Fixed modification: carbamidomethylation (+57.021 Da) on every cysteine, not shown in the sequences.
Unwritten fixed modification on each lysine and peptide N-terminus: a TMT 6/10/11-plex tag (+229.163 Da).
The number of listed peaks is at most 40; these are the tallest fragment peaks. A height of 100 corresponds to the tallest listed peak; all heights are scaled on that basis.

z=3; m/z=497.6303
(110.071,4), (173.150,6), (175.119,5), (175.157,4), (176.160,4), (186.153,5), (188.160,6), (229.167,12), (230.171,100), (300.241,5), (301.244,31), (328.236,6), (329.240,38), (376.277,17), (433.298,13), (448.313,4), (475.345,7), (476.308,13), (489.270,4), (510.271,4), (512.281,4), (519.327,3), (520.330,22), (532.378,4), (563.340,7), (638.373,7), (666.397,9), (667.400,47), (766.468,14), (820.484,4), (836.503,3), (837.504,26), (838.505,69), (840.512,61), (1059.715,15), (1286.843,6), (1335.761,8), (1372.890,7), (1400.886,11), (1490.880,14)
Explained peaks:
175.119: y1
230.171: cleaved tag
489.270: b2
532.378: y2
1490.880: precursor
Proposed peptide: MQLEVEKR (confidence 90%)
Mods: only the fixed ones
Molecular formula: C59[13C]8H117N15[15N]2O18S
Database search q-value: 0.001
Protein: Myocardin-related transcription factor B (MRTFB, Q9ULH7)
Organism: Homo sapiens
Residues the ladder does not order: M1-Q2, L3-E6

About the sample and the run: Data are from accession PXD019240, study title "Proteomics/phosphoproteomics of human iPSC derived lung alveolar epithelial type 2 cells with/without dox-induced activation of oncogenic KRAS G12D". The biological material was derived from Homo sapiens. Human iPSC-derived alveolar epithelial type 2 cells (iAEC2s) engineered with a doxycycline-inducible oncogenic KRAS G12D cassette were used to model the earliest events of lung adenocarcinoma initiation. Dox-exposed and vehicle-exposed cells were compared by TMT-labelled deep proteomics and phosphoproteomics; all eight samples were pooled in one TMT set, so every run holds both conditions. The protein sample was treated with trypsin for digestion. Instrument | Q Exactive HF-X. Peaks come from MaxQuant's processed lists, in which most multiply charged fragments are given as 1+.